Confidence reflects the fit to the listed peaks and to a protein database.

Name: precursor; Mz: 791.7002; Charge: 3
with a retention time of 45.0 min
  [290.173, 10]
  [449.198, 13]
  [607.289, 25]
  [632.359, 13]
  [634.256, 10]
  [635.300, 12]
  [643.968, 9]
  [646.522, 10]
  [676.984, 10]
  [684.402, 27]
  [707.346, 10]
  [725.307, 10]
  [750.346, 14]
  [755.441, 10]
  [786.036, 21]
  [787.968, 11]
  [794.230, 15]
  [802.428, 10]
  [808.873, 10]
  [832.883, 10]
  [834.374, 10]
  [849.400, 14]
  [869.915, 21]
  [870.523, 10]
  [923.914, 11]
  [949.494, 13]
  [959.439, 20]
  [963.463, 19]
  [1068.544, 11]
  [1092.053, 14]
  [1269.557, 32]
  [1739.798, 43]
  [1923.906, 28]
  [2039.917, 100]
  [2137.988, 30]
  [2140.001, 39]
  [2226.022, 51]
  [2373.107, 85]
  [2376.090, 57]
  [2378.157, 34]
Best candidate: FSVDWWNTLHQGSSTFFADK
P(correct): 0.90
PTMs: none | Backbone bonds with an ion: 5 of 19 | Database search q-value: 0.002 | Measured neutral mass: 2372.079 Da | Stretches of unproven order: S2-V3, W6-Q11, G12-K20
What each peak is: 449.20 [b4], 635.30 [b10-NH3++], 786.04 [p-NH3+++], 869.92 [y15++], 959.44 [y9], 1269.56 [b10-NH3], 2039.92 [y17], 2226.02 [y19]

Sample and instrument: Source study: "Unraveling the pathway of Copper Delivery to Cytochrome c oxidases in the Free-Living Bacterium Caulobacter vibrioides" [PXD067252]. Taxon: Caulobacter vibrioides NA1000. Sample details: strain: NA1000; material: whole cells. The digestion used trypsin. The instrument in this experiment was timsTOF Pro.